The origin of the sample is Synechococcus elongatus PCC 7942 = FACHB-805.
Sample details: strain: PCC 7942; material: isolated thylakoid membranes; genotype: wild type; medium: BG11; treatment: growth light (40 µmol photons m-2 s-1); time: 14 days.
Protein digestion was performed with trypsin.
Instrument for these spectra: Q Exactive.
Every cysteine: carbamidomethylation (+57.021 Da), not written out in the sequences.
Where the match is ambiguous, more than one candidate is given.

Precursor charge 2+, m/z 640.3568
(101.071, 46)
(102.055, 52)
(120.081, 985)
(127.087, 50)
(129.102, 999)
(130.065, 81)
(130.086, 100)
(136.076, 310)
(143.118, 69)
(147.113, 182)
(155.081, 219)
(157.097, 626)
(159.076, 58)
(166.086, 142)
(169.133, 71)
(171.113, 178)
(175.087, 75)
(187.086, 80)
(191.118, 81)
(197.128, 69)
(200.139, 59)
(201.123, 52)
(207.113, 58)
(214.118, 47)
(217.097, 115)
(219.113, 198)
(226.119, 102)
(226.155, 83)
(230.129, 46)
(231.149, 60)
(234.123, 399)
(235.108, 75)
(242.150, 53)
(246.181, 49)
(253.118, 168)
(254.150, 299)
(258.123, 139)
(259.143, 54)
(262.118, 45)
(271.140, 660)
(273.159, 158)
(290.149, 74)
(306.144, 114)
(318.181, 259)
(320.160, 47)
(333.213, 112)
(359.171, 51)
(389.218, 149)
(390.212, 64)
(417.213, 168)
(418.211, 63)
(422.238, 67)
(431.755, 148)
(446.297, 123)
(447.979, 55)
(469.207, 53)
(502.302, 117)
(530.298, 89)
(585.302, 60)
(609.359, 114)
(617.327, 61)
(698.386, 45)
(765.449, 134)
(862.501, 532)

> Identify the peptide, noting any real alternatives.
1) GVNFPGVYLSVK - 99%

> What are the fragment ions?
147.11: y1
246.18: y2
333.21: y3
446.30: y4
609.36: y5
765.45: y7
862.50: y8
431.76: y8(2+)
157.10: b2
271.14: b3
418.21: b4
130.09: y1-17
129.10: a2
390.21: a4
127.09: int(PG-28)
155.08: int(PG)
201.12: int(LS)
214.12: int(VN)
234.12: int(NF-28)
254.15: int(PGV)
262.12: int(NF)
320.16: int(GVY)
359.17: int(NFP)
417.21: int(PGVY)
530.30: int(PGVYL)
617.33: int(PGVYLS)
120.08: imm. F
136.08: imm. Y

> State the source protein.
Pyruvate kinase (Synpcc7942_0098, Q31S39), residues 163 to 174.

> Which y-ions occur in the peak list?
y1, y2, y3, y4, y5, y7 and y8.

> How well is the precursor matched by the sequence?
The mass error is +1.4 ppm, as the calculated m/z is 640.3559.

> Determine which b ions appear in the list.
b2, b3 and b4.